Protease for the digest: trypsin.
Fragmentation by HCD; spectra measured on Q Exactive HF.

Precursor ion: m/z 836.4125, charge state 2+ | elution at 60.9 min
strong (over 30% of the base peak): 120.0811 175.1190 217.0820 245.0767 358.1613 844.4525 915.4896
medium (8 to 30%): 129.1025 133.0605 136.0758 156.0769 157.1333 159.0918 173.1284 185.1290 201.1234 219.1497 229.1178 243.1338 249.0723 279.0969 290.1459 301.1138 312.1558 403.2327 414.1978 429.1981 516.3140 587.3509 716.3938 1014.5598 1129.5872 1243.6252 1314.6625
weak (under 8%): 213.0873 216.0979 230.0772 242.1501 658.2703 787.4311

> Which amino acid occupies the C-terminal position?
Arginine, R.

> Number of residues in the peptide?
The peptide has 16 residues.

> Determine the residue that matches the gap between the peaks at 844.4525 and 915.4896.
The residue matching the gap of 71.0371 is alanine (A), residue mass 71.0371.

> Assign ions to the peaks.
  157.1333 internal LA-CO
  175.1190 y1
  185.1290 internal LA
  201.1234 internal LD-CO
  217.0820 a2
  229.1178 internal LD
  230.0772 internal ND
  243.1338 internal EL
  245.0767 b2
  290.1459 y2
  301.1138 internal AND
  358.1613 b3
  403.2327 y3
  414.1978 internal LAND
  429.1981 b4
  516.3140 y4
  587.3509 y5
  658.2703 b6
  716.3938 y6
  787.4311 y7
  844.4525 y8
  915.4896 y9
  1014.5598 y10
  1129.5872 y11
  1243.6252 y12
  1314.6625 y13

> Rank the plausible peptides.
DELANDVAGAEALLDR (confidence 99%)